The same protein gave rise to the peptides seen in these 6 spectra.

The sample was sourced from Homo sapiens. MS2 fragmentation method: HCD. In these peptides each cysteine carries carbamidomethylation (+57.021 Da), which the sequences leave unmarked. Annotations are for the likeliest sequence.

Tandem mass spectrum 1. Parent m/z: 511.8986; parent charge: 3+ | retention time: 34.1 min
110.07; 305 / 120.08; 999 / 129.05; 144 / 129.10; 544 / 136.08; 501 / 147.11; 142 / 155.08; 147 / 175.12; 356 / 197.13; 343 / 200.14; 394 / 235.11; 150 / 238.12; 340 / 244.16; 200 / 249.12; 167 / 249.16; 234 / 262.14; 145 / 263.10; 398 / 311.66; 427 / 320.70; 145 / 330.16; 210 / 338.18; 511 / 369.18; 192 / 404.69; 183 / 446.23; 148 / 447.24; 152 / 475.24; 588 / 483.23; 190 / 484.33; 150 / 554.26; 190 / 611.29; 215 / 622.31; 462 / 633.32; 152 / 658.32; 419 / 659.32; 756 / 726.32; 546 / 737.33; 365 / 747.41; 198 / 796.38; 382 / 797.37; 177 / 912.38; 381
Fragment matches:
175.12: y1
338.18: y2
475.24: y3
238.12: y3(2+)
622.31: y4
311.66: y4(2+)
737.33: y5
404.69: y6(2+)
483.23: b5
554.26: b6
611.29: b7
726.32: b8
912.38: b10
235.11: int DF-CO
263.10: int DF
110.07: immonium H
120.08: immonium F
136.08: immonium Y
Leading candidate: RPDGGAGDADFHYR [very high]

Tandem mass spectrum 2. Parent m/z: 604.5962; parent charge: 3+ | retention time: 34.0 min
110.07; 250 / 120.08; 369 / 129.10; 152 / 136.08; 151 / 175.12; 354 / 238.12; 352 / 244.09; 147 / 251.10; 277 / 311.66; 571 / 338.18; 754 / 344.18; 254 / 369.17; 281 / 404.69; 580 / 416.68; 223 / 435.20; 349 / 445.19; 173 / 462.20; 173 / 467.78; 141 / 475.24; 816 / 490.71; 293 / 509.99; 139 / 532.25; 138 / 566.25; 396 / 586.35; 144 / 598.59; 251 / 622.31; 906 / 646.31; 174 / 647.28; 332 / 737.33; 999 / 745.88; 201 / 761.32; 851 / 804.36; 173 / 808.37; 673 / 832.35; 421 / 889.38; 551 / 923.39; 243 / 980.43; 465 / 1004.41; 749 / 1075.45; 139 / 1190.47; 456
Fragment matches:
175.12: y1
338.18: y2
475.24: y3
238.12: y3(2+)
622.31: y4
311.66: y4(2+)
737.33: y5
369.17: y5(2+)
808.37: y6
404.69: y6(2+)
923.39: y7
462.20: y7(2+)
980.43: y8
490.71: y8(2+)
566.25: y15(3+)
435.20: b3
532.25: b4
647.28: b5
761.32: b7
832.35: b8
416.68: b8(2+)
889.38: b9
445.19: b9(2+)
1004.41: b10
1190.47: b12
251.10: a2
804.36: a8
598.59: precursor-H2O(3+)
244.09: int AGD
110.07: immonium H
120.08: immonium F
136.08: immonium Y
Leading candidate: DYRPDGGAGDADFHYR [very high]

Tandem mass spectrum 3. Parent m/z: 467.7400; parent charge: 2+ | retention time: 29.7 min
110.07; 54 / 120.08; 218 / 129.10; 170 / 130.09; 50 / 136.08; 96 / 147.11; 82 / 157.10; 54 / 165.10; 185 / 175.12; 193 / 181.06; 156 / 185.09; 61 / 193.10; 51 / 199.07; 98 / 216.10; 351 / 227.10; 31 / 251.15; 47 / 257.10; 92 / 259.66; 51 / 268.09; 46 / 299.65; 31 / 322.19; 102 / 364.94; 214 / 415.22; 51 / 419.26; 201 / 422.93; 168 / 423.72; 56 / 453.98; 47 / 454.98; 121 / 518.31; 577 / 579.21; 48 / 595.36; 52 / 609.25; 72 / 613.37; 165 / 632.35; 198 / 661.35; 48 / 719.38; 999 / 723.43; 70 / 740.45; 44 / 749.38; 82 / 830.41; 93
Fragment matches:
175.12: y1
322.19: y2
518.31: y4
259.66: y4(2+)
632.35: y5
719.38: y6
216.10: b2
830.41: y7-NH3
415.22: y7-H2O(2+)
199.07: b2-NH3
120.08: immonium F
Leading candidate: SQSNPVFR [very high]

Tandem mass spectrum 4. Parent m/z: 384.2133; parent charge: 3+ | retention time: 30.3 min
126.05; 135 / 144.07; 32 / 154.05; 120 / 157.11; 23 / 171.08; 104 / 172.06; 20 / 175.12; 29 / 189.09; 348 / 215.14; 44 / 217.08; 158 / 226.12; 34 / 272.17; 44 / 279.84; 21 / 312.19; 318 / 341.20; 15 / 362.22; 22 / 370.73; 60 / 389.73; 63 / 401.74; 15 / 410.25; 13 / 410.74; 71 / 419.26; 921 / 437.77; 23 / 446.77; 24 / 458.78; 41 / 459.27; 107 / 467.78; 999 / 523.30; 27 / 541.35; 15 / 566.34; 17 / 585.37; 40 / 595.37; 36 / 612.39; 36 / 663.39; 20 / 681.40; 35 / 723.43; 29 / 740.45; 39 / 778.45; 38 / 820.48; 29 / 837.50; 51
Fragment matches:
175.12: y1
272.17: y2
541.35: y4
612.39: y5
740.45: y6
370.73: y6(2+)
837.50: y7
419.26: y7(2+)
279.84: y7(3+)
467.78: y8(2+)
312.19: y8(3+)
217.08: b2
157.11: y1-H2O
595.37: y5-NH3
723.43: y6-NH3
362.22: y6-NH3(2+)
820.48: y7-NH3
410.74: y7-NH3(2+)
459.27: y8-NH3(2+)
523.30: y9-H2O(2+)
189.09: a2
226.12: int PQ
566.34: int PQALR
663.39: int PPQALR
Leading candidate: SEPPQALRPR [high]

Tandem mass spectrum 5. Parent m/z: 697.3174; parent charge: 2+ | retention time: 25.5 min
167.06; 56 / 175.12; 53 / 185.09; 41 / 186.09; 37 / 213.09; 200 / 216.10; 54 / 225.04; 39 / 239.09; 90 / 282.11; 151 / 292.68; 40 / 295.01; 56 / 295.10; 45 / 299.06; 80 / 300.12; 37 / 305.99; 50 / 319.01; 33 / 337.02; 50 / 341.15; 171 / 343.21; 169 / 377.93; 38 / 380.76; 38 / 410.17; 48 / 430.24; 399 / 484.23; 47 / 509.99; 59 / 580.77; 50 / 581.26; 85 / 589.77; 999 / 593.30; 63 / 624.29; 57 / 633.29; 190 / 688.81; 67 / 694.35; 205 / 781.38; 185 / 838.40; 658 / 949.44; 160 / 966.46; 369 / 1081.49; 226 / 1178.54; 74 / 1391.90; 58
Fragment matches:
175.12: y1
343.21: y3
430.24: y4
593.30: y5
694.35: y6
781.38: y7
838.40: y8
966.46: y9
1081.49: y10
1178.54: y11
589.77: y11(2+)
633.29: y12(2+)
216.10: b3
949.44: y9-NH3
580.77: y11-H2O(2+)
581.26: y11-NH3(2+)
624.29: y12-H2O(2+)
410.17: b5-H2O
688.81: precursor-NH3(2+)
185.09: int SP
186.09: int QG
213.09: int PD
341.15: int PDQ
Leading candidate: AGSPDQGSTYSPAR [very high]

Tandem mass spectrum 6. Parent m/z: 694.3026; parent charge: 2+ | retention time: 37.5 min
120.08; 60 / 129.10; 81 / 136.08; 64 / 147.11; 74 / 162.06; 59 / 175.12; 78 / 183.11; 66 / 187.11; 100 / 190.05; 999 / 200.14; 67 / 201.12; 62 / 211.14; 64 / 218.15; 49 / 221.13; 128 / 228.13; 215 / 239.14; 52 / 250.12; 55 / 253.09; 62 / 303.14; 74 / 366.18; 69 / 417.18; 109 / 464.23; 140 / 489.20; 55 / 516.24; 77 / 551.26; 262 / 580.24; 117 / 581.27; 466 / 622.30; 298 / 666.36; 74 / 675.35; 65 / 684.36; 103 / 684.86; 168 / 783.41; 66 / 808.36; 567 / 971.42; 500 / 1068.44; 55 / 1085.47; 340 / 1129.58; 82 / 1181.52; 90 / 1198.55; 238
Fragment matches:
175.12: y1
464.23: y4
551.26: y5
622.30: y6
808.36: y8
971.42: y9
1085.47: y10
1198.55: y11
190.05: b1
303.14: b2
417.18: b3
580.24: b4
1068.44: y10-NH3
1181.52: y11-NH3
239.14: b2-CH4SO
516.24: b4-CH4SO
162.06: a1
200.14: int LN-CO
228.13: int LN
136.08: immonium Y
Leading candidate: [+42.0106]-M[+15.9949]LNYDAASGTMR [very high]

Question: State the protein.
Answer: Chloride channel CLIC-like protein 1 (CLCC1, Q96S66).

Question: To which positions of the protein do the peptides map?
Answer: MLNYDAASGTMR (29-40), SQSNPVFR (91-98), SEPPQALRPR (368-377), DYRPDGGAGDADFHYR (386-401), RPDGGAGDADFHYR (388-401), AGSPDQGSTYSPAR (522-535).

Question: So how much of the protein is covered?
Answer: That is 60 of 551 residues, so 11%.